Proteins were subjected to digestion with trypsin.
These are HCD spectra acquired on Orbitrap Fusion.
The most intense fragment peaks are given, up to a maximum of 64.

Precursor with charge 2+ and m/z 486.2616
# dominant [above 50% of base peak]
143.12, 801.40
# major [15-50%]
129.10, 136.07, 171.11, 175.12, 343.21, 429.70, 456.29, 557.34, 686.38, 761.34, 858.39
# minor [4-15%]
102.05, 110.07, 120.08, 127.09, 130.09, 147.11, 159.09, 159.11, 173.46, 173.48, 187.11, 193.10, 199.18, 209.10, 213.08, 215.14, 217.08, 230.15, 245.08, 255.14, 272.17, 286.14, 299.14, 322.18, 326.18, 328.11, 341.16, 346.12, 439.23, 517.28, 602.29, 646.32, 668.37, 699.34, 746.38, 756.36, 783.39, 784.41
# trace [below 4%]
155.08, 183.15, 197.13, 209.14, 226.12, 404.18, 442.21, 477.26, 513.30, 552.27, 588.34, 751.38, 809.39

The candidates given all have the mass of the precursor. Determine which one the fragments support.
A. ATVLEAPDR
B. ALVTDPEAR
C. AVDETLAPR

Answer: C, AVDETLAPR. The number of matched b and y ions is 1 for A, 1 for B and 9 for C.

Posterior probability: 99%
Identified fragments: 801.40 -> y7, 143.12 -> a2, 557.34 -> y5, 171.11 -> b2, 686.38 -> y6, 175.12 -> y1, 456.29 -> y4, 343.21 -> y3, 272.17 -> y2, 255.14 -> y2-NH3, 783.39 -> y7-H2O, 286.14 -> b3, 245.08 -> int. DE, 215.14 -> int. TL, 217.08 -> int. DE-CO, 328.11 -> int. DET-H2O, 668.37 -> y6-H2O, 326.18 -> y3-NH3, 102.05 -> imm. E, 346.12 -> int. DET, 197.13 -> int. TL-H2O, 477.26 -> precursor-H2O++